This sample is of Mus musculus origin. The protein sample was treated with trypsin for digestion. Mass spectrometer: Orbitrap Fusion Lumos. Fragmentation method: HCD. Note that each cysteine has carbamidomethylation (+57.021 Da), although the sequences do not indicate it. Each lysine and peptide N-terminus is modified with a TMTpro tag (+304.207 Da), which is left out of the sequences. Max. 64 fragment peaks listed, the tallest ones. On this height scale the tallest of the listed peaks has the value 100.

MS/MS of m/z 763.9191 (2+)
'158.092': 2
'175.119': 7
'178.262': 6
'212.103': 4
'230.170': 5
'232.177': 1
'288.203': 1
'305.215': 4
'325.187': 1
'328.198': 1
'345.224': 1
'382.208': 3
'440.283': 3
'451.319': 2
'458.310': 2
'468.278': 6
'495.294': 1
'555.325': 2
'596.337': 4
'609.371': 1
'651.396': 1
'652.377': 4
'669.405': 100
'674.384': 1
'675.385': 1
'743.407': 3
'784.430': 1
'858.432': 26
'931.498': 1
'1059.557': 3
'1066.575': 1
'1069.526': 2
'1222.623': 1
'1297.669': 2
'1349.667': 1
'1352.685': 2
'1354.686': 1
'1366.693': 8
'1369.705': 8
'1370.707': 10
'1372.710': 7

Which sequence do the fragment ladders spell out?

The precursor at m/z 763.9191, charge 2+, has a neutral mass of 1525.824 Da.

y-ion ladder, read starting at the C-terminus, from H2O plus a proton (19.018):
y1 175.119: +156.101 = R
y2 288.203: +113.084 = L/I
y3 345.224: +57.021 = G
y4 458.310: +113.086 = L/I
y6 669.405: +211.095 = a mass that would fit N + P
y7 784.430: +115.025 = D
y8 931.498: +147.068 = F
y9 1059.557: +128.059 = Q
Step from the last y ion to MH+: 467.27 = Y with the terminal +304.21

The b ladder begins at 1.007 (a proton) and is read from the N-terminus:
b1 468.278: +467.271 = Y with the terminal +304.21
b2 596.337: +128.059 = Q
b3 743.407: +147.070 = F
b4 858.432: +115.025 = D
b6 1069.526: +211.094 = a mass that would fit N + P

Sequence with mass gaps: YQFD<gap 211.094>LGLR. Read L as L or I.

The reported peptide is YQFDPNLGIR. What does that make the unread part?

The gap of 211.094 is PN, calculated 211.096.
Calculated mass 1525.821 Da; observed 1525.824 Da.

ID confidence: very strong
Peak identities: 158.092 y1-NH3 | 175.119 y1 | 212.103 internal-PN | 288.203 y2 | 305.215 intact tag | 325.187 internal-PNL | 328.198 y3-NH3 | 345.224 y3 | 382.208 internal-PNLG | 440.283 a1 | 458.310 y4 | 468.278 b1 | 495.294 internal-PNLGI | 555.325 y5-NH3 | 596.337 b2 | 652.377 y6-NH3 | 669.405 y6 | 743.407 b3 | 784.430 y7 | 858.432 b4 | 931.498 y8 | 1059.557 y9 | 1069.526 b6